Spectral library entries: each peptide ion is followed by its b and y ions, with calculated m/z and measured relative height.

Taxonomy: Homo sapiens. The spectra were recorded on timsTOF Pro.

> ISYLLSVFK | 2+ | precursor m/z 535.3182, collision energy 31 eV
294.181 43 y2
364.187 13 b3
393.250 20 y3
477.271 38 b4
480.282 54 y4
593.366 18 y5
706.450 100 y6
869.513 28 y7
956.545 23 y8

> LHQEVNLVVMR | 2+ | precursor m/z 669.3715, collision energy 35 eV
379.209 64 b3
405.228 31 y3
607.320 28 b5
721.363 47 b6
731.423 18 y6
830.492 45 y7
834.447 63 b7
933.515 16 b8
959.534 100 y8
1032.584 55 b9
1087.593 81 y9

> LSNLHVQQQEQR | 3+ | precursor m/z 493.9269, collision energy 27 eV
432.220 54 y3
526.765 100 y8^2+
565.309 63 b5
640.329 71 y10^2+
664.378 49 b6
683.845 50 y11^2+
688.337 48 y5
816.396 62 y6
915.464 37 y7
1052.523 52 y8

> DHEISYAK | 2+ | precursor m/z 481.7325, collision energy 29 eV
218.150 100 y2
382.136 63 b3
495.220 55 b4
581.329 43 y5
582.252 42 b5
710.372 57 y6
745.315 59 b6

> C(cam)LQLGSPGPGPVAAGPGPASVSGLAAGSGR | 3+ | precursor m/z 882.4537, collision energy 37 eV
376.194 43 y4
402.181 27 b3
447.231 48 y5
515.265 37 b4
565.302 54 y13^2+
572.286 42 b5
642.339 100 y15^2+
659.318 71 b6
670.849 63 y16^2+
688.374 32 y8
706.368 43 y17^2+
741.887 50 y18^2+
775.406 67 y9
813.392 38 b8
839.947 40 y20^2+
868.458 48 y21^2+
874.474 39 y10
916.984 71 y22^2+
961.506 58 y11
967.467 32 b10
994.021 42 y24^2+
1032.543 9 y12
1037.537 80 y25^2+
1122.590 35 y27^2+
1129.596 39 y13
1163.588 26 b12
1186.617 30 y14
1186.620 29 y28^2+
1234.625 56 b13
1305.662 28 b14
1340.692 36 y16
1362.683 43 b15

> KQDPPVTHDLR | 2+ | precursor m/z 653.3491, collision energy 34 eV
372.188 66 b3
641.337 92 y5
740.405 70 y6
766.409 34 b7
934.510 65 y8
1049.537 100 y9

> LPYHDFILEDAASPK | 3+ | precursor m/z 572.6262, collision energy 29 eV
331.198 5 y3
443.727 62 b7^2+
473.272 32 y5
588.299 37 y6
626.293 39 b5
717.341 67 y7
773.362 24 b6
801.894 60 y14^2+
830.425 100 y8
886.446 5 b7
999.530 23 b8
1342.664 5 y12

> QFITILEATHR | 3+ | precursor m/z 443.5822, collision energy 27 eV
312.178 35 y2
413.226 29 y3
484.263 56 y4
490.266 19 b4
603.350 35 b5
613.305 100 y5
726.389 44 y6
839.473 42 y7
940.521 25 y8

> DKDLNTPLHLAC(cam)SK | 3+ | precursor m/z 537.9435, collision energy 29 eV
244.129 76 b2
344.169 10 b6^2+
359.156 96 b3
465.213 63 y4
472.240 100 b4
578.297 66 y5
687.331 63 b6
689.843 84 b12^2+
715.356 40 y6
784.384 51 b7
828.440 43 y7
897.468 62 b8
925.492 64 y8
1026.540 69 y9
1140.583 32 y10
1218.648 36 b11

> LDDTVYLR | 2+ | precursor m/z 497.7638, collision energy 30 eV
451.266 64 y3
550.335 72 y4
651.382 93 y5
766.409 25 y6
820.409 72 b7
881.436 100 y7

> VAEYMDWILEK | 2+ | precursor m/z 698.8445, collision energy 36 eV
276.155 89 y2
300.155 100 b3
389.239 59 y3
463.219 88 b4
502.324 78 y4
688.403 47 y5
709.286 34 b6
803.430 79 y6
934.470 82 y7
1097.534 98 y8
1226.576 28 y9
1297.613 44 y10